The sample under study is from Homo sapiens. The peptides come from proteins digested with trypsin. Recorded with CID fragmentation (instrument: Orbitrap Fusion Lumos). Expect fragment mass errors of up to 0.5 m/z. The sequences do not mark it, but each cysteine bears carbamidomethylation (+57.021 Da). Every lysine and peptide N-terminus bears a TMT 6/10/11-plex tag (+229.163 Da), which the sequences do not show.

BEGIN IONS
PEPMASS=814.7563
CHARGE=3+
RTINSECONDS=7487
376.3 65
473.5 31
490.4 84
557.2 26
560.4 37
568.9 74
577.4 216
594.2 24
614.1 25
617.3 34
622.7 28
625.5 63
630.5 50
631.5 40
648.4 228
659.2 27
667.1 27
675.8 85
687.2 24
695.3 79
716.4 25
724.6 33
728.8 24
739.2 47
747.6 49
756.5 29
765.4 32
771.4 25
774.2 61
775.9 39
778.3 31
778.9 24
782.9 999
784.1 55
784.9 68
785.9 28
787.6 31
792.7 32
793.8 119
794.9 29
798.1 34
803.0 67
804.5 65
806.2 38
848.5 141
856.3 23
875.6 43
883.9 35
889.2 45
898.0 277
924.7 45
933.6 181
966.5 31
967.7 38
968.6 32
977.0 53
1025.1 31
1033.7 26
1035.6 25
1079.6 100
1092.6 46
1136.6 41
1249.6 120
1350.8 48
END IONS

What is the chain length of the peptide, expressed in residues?
A total of 19 residues.

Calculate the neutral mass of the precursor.
That works out to 2441.247 Da: (m/z − 1.00728) × 3.

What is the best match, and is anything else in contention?
EAMYNQLGLTGCAGVASNK (almost certain, 99%)

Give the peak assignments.
  376.3 y1
  490.4 y2
  577.4 y3
  648.4 y4
  747.6 y5
  804.5 y6
  875.6 y7
  1035.6 y8
  1092.6 y9
  739.2 y13++
  803.0 y14++
  966.5 b6
  1079.6 b7
  1136.6 b8
  1249.6 b9
  625.5 b9++
  1350.8 b10
  675.8 b10++
  848.5 b14++
  898.0 b15++
  933.6 b16++
  977.0 b17++
  560.4 y3-NH3
  630.5 y4-H2O

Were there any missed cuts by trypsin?
No site was missed.